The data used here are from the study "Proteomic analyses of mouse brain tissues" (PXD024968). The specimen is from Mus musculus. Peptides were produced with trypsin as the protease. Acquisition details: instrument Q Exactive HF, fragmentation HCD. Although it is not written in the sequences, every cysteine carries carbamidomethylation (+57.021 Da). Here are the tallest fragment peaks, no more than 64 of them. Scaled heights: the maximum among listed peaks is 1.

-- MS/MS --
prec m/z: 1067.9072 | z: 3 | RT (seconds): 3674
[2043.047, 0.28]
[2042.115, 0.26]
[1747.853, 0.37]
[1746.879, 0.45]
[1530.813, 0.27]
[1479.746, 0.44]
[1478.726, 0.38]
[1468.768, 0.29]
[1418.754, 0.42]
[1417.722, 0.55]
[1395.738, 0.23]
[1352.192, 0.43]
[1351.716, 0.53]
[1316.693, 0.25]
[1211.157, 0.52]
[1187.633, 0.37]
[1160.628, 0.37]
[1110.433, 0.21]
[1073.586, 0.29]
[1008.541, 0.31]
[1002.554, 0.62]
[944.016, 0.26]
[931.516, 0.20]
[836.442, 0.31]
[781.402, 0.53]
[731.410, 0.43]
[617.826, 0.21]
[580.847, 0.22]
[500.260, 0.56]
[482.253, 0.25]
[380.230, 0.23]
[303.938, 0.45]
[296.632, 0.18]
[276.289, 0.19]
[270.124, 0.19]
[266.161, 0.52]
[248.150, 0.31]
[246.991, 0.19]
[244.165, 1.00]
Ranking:
#1 HKFSPPSPPGKPVVTDITENAATVSWTLPK (strong)
Elemental formula: C147H229N37O43
Explained intensity: 68%
Bonds covered: 14 of 29
Protein match: Titin (Ttn, A2ASS6)
Measured neutral mass: 3200.700 Da
Peak identities: y2+ at 244.165 | y6+ at 731.410 | y8+ at 931.516 | y9+ at 1002.554 | y10+ at 1073.586 | y11+ at 1187.633 | y12+ at 1316.693 | y13+ at 1417.722 | y14+ at 1530.813 | y16+ at 1746.879 | y19+ at 2042.115 | y23++ at 1211.157 | y26++ at 1351.716 | y28++ at 1468.768 | b2+ at 266.161 | b4+ at 500.260 | b7+ at 781.402 | b11+ at 1160.628 | b16++ at 836.442 | b28++ at 1479.746 | b2-H2O+ at 248.150 | b4-H2O+ at 482.253 | int. PPGK at 380.230